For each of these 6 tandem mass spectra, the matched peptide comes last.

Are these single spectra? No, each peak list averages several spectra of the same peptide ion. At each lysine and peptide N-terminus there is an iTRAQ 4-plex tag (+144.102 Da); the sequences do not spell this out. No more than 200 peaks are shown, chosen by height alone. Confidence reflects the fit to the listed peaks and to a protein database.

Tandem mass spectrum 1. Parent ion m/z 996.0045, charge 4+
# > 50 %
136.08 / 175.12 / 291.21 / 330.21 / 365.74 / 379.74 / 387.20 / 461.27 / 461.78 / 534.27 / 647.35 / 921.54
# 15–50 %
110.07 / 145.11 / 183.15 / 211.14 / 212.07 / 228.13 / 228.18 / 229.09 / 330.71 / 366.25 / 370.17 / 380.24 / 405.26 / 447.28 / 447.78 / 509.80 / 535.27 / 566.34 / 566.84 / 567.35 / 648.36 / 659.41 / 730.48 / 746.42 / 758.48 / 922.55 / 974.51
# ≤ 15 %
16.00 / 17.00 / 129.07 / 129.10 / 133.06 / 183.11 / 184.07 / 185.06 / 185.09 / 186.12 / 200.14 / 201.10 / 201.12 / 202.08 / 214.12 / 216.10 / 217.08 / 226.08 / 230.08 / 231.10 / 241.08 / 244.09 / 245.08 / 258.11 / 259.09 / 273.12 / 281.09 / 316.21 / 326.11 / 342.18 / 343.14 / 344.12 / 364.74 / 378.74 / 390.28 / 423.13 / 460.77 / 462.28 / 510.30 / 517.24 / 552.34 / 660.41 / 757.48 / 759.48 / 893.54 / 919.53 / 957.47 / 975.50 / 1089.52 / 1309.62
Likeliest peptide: KQNVYPLLNNNNNNKNENNGYDNNVIFPDR, 0.90
Fragment assignments: 461.27 b5²⁺ | 379.74 b4²⁺ | 534.27 y4 | 330.21 b3²⁺ | 387.20 y3 | 647.35 y5 | 175.12 y1 | 461.78 b5²⁺+i | 921.54 b5 | 136.08 immonium Y | 758.48 b4 | 229.09 internal NN | 566.34 b7²⁺ | 509.80 b6²⁺ | 659.41 b3 | 380.24 b4²⁺+i | 145.11 tag ion | 183.15 internal PL-CO | 648.36 y5+i | 566.84 b7²⁺+i | 974.51 y8 | 922.55 b5+i | 330.71 b3²⁺+i | 228.13 internal LN | 211.14 internal PL | 730.48 a4 | 370.17 y3-NH3 | 535.27 y4+i | 567.35 b7²⁺+2i | 746.42 y6 | 510.30 b6²⁺+i | 759.48 b4+i | 1089.52 y9 | 1309.62 y11 | 462.28 b5²⁺+2i | 244.09 internal NE | 975.50 y8+i | 342.18 internal QNV | 186.12 internal NV-CO | 230.08 internal DN | 202.08 internal DN-CO | 216.10 internal NE-CO | 226.08 internal NE-H2O | 893.54 a5 | 200.14 internal LN-CO | 343.14 internal NNN | 214.12 internal NV | 660.41 b3+i | 517.24 y4-NH3 | 273.12 y2-NH3 | 344.12 internal DNN | 201.10 internal NN-CO

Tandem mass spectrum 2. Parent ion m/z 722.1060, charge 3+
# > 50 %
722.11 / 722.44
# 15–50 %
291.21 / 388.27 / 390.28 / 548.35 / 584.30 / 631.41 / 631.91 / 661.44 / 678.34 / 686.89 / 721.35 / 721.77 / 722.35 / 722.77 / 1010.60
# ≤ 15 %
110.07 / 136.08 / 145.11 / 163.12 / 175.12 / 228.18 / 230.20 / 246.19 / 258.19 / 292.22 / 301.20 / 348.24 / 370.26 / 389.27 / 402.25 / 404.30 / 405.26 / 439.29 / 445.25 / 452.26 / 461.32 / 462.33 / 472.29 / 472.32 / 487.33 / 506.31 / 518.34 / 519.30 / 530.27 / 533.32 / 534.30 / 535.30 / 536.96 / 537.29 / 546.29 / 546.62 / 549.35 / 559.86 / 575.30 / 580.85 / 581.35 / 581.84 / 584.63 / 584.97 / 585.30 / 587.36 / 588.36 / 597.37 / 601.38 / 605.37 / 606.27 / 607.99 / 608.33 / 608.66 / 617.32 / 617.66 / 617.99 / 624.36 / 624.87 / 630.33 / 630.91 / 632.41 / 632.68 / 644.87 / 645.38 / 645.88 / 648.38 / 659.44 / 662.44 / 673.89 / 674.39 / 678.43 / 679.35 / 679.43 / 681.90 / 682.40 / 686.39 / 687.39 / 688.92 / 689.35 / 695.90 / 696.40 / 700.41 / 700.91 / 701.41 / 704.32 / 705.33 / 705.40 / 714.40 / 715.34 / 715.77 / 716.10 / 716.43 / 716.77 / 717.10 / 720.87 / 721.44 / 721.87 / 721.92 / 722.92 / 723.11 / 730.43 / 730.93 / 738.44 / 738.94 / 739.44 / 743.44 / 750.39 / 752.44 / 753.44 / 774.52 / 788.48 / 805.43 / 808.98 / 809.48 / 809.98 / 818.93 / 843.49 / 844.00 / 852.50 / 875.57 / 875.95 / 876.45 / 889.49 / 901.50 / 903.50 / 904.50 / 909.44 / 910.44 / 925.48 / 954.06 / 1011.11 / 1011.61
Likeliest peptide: IEKEDKNTILSAVK, 0.99
Fragment assignments: 722.11 precursor³⁺ | 722.44 precursor³⁺+i | 291.21 y1 | 722.77 precursor³⁺+2i | 548.35 y4 | 661.44 y5 | 631.41 y9²⁺ | 686.89 b8-H2O²⁺ | 631.91 y9²⁺+i | 390.28 y2 | 903.50 b5 | 645.38 b7²⁺ | 716.43 precursor-NH3³⁺ | 145.11 tag ion | 461.32 y3 | 808.98 b10²⁺ | 645.88 b7²⁺+i | 687.39 b8-H2O²⁺+i | 716.77 precursor-NH3³⁺+i | 695.90 b8²⁺ | 723.11 precursor³⁺+3i | 662.44 y5+i | 752.44 b9²⁺ | 588.36 b6²⁺ | 717.10 precursor-NH3³⁺+2i | 549.35 y4+i | 774.52 y6 | 716.10 precursor-H2O³⁺ | 292.22 y1+i | 809.48 b10²⁺+i | 743.44 b9-H2O²⁺ | 601.38 internal KNTI | 452.26 b5²⁺ | 788.48 b4 | 904.50 b5+i | 843.49 b11-H2O²⁺ | 954.06 y13²⁺ | 875.57 y7 | 258.19 b1 | 402.25 internal EK | 230.20 a1 | 809.98 b10²⁺+2i | 852.50 b11²⁺ | 844.00 b11-H2O²⁺+i | 659.44 b3 | 688.92 y10²⁺ | 462.33 y3+i | 696.40 b8²⁺+i | 632.41 y9²⁺+2i

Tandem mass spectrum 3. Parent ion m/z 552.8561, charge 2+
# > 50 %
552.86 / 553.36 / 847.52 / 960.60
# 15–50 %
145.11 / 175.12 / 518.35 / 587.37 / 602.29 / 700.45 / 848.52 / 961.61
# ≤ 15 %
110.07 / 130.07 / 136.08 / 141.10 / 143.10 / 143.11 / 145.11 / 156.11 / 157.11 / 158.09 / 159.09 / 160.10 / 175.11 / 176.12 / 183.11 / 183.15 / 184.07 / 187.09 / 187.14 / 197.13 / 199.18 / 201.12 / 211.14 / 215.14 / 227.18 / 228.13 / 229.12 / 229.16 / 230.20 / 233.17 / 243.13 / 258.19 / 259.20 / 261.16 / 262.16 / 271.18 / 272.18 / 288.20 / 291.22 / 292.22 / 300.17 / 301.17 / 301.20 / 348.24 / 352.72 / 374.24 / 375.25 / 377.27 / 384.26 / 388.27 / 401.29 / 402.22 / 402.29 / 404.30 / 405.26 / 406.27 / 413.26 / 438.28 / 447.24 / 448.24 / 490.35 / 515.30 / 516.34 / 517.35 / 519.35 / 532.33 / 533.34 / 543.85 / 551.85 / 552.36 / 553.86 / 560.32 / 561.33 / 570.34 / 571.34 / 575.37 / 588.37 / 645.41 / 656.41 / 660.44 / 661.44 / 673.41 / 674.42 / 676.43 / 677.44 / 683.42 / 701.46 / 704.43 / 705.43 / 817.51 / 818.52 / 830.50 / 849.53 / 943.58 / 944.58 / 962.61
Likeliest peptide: LFLWIIR, 0.99
Fragment assignments: 552.86 precursor²⁺ | 847.52 y6 | 553.36 precursor²⁺+i | 175.12 y1 | 848.52 y6+i | 587.37 y4 | 700.45 y5 | 518.35 b3 | 145.11 tag ion | 258.19 b1 | 405.26 b2 | 704.43 b4 | 553.86 precursor²⁺+2i | 271.18 y2-NH3 | 159.09 immonium W | 701.46 y5+i | 230.20 a1 | 300.17 internal LW | 401.29 y3 | 588.37 y4+i | 447.24 internal FLW | 261.16 internal FL | 560.32 internal FLWI | 676.43 a4 | 817.51 b5 | 288.20 y2 | 490.35 a3 | 158.09 y1-NH3 | 519.35 b3+i | 199.18 internal II-CO | 272.18 internal LW-CO | 570.34 y4-NH3 | 384.26 y3-NH3 | 705.43 b4+i | 227.18 internal II | 233.17 internal FL-CO | 849.53 y6+2i | 413.26 internal LWI | 818.52 b5+i | 176.12 y1+i | 448.24 internal FLW+i | 677.44 a4+i | 830.50 y6-NH3 | 561.33 internal FLWI+i | 406.27 b2+i | 402.29 y3+i | 259.20 b1+i | 377.27 a2 | 157.11 y1-H2O | 571.34 y4-NH3+i | 543.85 precursor-H2O²⁺ | 160.10 immonium W+i | 262.16 internal FL+i | 301.17 internal LW+i | 683.42 y5-NH3

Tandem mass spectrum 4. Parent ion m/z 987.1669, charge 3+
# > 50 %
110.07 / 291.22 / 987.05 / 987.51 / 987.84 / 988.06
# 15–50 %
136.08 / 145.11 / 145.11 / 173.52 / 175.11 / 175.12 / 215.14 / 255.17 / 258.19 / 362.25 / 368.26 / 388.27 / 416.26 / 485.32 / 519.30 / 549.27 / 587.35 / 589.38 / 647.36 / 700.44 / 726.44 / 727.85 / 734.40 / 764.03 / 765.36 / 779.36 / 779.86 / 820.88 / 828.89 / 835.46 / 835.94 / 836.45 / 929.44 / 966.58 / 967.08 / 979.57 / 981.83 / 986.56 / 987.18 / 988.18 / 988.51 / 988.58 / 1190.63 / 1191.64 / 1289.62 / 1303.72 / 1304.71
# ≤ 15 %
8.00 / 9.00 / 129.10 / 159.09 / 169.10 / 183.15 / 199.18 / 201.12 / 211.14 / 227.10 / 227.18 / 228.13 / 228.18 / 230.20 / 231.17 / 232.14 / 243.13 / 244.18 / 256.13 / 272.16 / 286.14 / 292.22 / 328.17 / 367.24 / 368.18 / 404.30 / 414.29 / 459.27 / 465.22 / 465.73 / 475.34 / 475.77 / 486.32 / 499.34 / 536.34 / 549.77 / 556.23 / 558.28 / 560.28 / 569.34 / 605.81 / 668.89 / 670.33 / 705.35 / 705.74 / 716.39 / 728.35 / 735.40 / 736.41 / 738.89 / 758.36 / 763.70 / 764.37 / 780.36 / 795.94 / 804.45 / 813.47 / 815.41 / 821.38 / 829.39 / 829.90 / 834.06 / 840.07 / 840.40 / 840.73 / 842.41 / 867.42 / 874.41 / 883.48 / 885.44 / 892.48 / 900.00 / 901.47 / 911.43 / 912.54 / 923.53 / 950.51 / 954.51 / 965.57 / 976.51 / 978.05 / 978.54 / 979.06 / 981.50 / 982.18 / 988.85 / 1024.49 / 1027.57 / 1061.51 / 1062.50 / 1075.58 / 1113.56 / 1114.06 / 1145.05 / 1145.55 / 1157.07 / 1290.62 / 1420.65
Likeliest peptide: IFNQSPDDLDMHVIYDVSHNIAK, 0.99
Fragment assignments: 987.51 precursor³⁺+i | 110.07 immonium H | 987.84 precursor³⁺+2i | 291.22 y1 | 145.11 tag ion | 779.36 b12²⁺ | 362.25 y2 | 987.18 precursor³⁺ | 779.86 b12²⁺+i | 734.40 b5 | 258.19 b1 | 136.08 immonium Y | 1190.63 y9 | 1303.72 y10 | 1289.62 b10 | 589.38 y4 | 1304.71 y10+i | 988.18 precursor³⁺+3i | 1191.64 y9+i | 726.44 y5 | 835.94 y13²⁺ | 981.83 precursor-NH3³⁺+i | 647.36 b4 | 828.89 b13²⁺ | 519.30 b3 | 929.44 b7-NH3 | 836.45 y13²⁺+i | 1027.57 y8 | 829.39 b13²⁺+i | 981.50 precursor-NH3³⁺ | 912.54 y7 | 1420.65 b11 | 1157.07 y19²⁺ | 982.18 precursor-NH3³⁺+2i | 780.36 b12²⁺+2i | 813.47 y6 | 1114.06 y18²⁺+i | 1290.62 b10+i | 716.39 b5-H2O | 475.34 y3 | 556.23 internal PDDLD | 1113.56 y18²⁺ | 829.90 b13²⁺+2i | 1062.50 b8+i | 1061.51 b8 | 230.20 a1 | 885.44 b14²⁺ | 368.18 internal MHV | 1024.49 b16²⁺ | 292.22 y1+i | 735.40 b5+i

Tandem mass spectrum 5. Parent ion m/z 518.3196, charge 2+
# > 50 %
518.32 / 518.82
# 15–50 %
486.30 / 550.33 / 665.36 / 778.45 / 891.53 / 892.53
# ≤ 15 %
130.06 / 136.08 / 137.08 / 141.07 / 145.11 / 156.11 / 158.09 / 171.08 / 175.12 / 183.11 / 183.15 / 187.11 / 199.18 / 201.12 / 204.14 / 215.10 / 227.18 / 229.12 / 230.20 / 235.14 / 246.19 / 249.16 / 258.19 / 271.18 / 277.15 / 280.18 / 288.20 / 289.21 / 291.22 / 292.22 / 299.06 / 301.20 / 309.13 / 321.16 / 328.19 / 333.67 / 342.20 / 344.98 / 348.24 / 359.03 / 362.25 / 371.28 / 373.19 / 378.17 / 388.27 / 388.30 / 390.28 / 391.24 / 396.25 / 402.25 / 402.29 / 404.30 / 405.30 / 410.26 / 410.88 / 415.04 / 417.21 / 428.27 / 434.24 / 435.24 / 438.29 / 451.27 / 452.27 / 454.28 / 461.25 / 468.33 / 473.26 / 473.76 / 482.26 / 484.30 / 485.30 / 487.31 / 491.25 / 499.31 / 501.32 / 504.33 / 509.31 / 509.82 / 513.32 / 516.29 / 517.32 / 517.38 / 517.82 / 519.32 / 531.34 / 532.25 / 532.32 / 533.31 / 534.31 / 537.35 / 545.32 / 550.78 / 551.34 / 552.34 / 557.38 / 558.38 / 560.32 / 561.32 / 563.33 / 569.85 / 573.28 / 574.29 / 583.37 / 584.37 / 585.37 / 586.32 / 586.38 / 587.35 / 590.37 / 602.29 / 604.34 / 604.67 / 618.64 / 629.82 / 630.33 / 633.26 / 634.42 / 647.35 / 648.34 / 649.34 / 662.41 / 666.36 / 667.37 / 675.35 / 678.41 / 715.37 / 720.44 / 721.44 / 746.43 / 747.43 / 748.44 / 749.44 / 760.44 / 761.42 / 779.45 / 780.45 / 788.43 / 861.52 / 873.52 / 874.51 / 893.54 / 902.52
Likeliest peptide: LLDVYLR, 0.99
Fragment assignments: 518.32 precursor²⁺ | 518.82 precursor²⁺+i | 550.33 y4 | 486.30 b3 | 778.45 y6 | 665.36 y5 | 585.37 b4 | 551.34 y4+i | 779.45 y6+i | 519.32 precursor²⁺+2i | 487.31 b3+i | 666.36 y5+i | 145.11 tag ion | 748.44 b5 | 451.27 y3 | 586.38 b4+i | 136.08 immonium Y | 158.09 y1-NH3 | 434.24 y3-NH3 | 175.12 y1 | 720.44 a5 | 258.19 b1 | 557.38 a4 | 249.16 internal YL-CO | 749.44 b5+i | 452.27 y3+i | 509.31 precursor-H2O²⁺ | 288.20 y2 | 371.28 b2 | 533.31 y4-NH3 | 648.34 y5-NH3 | 187.11 internal DV-CO | 780.45 y6+2i | 230.20 a1 | 552.34 y4+2i | 271.18 y2-NH3 | 277.15 internal YL | 861.52 b6 | 378.17 internal DVY | 289.21 y2+i | 328.19 internal LDV | 229.12 internal LD | 137.08 immonium Y+i | 532.32 y4-H2O | 761.42 y6-NH3 | 649.34 y5-NH3+i | 491.25 internal LDVY | 721.44 a5+i | 667.37 y5+2i | 509.82 precursor-H2O²⁺+i | 534.31 y4-NH3+i | 760.44 y6-H2O | 215.10 internal DV | 435.24 y3-NH3+i | 201.12 internal LD-CO | 647.35 y5-H2O | 558.38 a4+i

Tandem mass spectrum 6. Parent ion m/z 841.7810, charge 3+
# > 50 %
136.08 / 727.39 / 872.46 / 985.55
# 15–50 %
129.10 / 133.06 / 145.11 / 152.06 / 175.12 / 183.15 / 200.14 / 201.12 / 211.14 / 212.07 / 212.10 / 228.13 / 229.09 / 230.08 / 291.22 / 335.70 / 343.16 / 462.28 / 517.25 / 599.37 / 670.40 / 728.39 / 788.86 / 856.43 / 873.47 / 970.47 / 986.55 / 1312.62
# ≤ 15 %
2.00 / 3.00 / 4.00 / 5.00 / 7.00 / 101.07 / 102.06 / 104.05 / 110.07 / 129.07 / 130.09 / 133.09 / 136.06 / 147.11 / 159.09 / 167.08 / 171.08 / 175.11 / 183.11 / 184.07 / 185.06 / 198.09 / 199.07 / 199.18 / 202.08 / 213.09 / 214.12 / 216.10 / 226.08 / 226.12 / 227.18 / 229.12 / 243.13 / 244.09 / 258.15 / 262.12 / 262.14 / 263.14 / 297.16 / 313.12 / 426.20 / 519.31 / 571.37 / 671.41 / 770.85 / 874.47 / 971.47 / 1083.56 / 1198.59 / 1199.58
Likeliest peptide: INNLASDILINDLNEPINNNR, 0.99
Fragment assignments: 872.46 b7 | 727.39 y6 | 985.55 b8 | 970.47 y8 | 599.37 b4 | 873.47 b7+i | 670.40 b5 | 728.39 y6+i | 856.43 y7 | 517.25 y4 | 986.55 b8+i | 343.16 internal IND | 145.11 tag ion | 1312.62 y11 | 175.12 y1 | 102.06 immonium E | 971.47 y8+i | 1198.59 y10 | 571.37 a4 | 1199.58 y10+i | 874.47 b7+2i | 671.41 b5+i | 1083.56 y9

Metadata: Origin (species): Plasmodium falciparum. Fragmentation: HCD.